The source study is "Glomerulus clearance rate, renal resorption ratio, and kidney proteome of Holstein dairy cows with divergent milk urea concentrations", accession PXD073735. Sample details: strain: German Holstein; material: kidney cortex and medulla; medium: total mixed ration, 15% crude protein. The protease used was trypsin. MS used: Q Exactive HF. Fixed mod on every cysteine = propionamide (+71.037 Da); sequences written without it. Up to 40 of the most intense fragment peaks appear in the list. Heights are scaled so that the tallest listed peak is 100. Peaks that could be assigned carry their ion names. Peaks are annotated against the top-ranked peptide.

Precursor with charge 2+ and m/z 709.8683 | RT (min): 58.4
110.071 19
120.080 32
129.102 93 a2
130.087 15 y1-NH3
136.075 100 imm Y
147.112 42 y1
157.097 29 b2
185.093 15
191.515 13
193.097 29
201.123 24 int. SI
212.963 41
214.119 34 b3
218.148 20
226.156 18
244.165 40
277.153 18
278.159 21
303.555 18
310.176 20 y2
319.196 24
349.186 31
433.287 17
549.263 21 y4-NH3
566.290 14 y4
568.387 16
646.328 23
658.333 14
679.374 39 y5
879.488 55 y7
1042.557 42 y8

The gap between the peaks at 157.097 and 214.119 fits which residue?
The peaks are 57.022 apart, matching glycine (G) with residue mass 57.021.

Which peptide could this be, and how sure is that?
GVGYYSILQQYK
Confidence in the match: near certain

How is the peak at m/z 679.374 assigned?
For m/z 679.374, the assignment is y5: the last 5 residues (LQQYK), charge 1+.

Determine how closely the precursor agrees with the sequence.
With a calculated m/z of 709.8694, the error comes to -1.5 ppm.